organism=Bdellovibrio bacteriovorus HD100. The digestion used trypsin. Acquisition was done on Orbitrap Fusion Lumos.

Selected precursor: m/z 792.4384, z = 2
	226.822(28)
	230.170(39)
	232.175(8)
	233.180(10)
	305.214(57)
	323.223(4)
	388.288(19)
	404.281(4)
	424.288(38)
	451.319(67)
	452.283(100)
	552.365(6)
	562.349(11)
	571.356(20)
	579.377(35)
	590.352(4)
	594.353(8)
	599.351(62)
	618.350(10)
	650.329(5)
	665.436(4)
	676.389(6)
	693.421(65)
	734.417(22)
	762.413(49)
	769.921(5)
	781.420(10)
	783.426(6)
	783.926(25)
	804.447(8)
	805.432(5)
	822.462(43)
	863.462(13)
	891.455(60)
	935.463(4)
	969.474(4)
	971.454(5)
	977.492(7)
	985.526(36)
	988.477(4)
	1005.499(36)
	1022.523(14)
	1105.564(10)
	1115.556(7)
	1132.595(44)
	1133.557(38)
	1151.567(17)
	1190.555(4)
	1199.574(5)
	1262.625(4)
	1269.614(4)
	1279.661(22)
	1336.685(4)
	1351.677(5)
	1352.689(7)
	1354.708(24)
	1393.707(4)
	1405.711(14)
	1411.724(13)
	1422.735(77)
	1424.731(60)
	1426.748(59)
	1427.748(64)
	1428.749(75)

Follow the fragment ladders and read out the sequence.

The precursor m/z of 792.4384 at charge 2+ translates to a neutral mass of 1582.862 Da.

y fragments, read from the C-terminus, starting with one water and one proton (19.018):
y1 451.319: +432.301 = K(+304.21)
y2 579.377: +128.058 = Q
y3 693.421: +114.044 = N
y4 822.462: +129.041 = E
y5 985.526: +163.064 = Y
y6 1132.595: +147.069 = F
Last y ion to MH+: 451.27 = F with the terminal +304.21

Take a proton (1.007) as the start and read the b series from the N-terminus:
b1 452.283: +451.276 = F with the terminal +304.21
b2 599.351: +147.068 = F
b3 762.413: +163.062 = Y
b4 891.455: +129.042 = E
b5 1005.499: +114.044 = N
b6 1133.557: +128.058 = Q
Difference between MH+ less water and the last b ion: 432.30 = K(+304.21)

The matching sequence is (tmtpro)-FFYENQK(tmtpro), which has a calculated mass of 1582.864 Da.

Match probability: 99%
What each peak is: {"cleaved tag": 305.214, "a1+": 424.288, "y1+": 451.319, "b1+": 452.283, "y2-NH3+": 562.349, "a2+": 571.356, "y2+": 579.377, "b2+": 599.351, "y3-NH3+": 676.389, "y3+": 693.421, "a3+": 734.417, "b3+": 762.413, "parent-H2O++": 783.426, "parent-NH3++": 783.926, "y4-H2O+": 804.447, "y4-NH3+": 805.432, "y4+": 822.462, "a4+": 863.462, "b4+": 891.455, "y5+": 985.526, "b5-NH3+": 988.477, "b5+": 1005.499, "a6+": 1105.564, "b6-H2O+": 1115.556, "y6+": 1132.595, "b6+": 1133.557}